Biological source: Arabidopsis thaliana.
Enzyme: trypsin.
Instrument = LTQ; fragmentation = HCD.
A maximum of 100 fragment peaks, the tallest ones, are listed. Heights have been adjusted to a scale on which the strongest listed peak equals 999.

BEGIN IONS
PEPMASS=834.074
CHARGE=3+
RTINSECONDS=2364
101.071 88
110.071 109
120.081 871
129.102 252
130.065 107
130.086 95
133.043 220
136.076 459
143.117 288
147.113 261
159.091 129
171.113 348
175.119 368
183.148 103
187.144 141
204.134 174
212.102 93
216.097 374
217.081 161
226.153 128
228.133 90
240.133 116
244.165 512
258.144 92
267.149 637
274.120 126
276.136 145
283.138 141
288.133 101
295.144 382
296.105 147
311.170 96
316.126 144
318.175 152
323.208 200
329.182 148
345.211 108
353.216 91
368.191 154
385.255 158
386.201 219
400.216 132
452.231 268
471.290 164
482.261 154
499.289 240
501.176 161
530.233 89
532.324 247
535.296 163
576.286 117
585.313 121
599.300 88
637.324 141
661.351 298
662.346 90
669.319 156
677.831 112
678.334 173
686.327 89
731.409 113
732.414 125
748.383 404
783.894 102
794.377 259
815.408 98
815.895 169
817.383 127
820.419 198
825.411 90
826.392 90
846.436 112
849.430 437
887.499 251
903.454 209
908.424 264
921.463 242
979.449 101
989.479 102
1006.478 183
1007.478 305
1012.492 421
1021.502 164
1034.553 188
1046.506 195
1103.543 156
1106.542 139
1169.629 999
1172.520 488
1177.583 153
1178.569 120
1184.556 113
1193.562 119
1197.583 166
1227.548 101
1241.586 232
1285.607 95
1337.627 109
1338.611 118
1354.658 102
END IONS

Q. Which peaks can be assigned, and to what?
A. immonium F 120.08 | a2 267.15 | y2 244.17 | y11 1172.52 | immonium Y 136.08 | y9 849.43 | y10 1012.49 | y8 748.38 | b2 295.14 | y7 661.35 | y1 147.11 | y1-H2O 129.10 | immonium C(cam) 133.04 | PPK internal 323.21 | y20-NH3^2 1046.51 | y19^2 1006.48 | b11-H2O 1197.58 | y21^2 1103.54 | y2-H2O 226.15 | b14-H2O^2 817.38 | y3 345.21 | y1-NH3 130.09 | y12 1285.61 | b14^2 826.39 | b11-H2O^2 599.30

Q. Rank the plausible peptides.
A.
#1 FFPPKPDDVATIC[Carbamidomethyl]YTSGTTGTPK	secure, 99%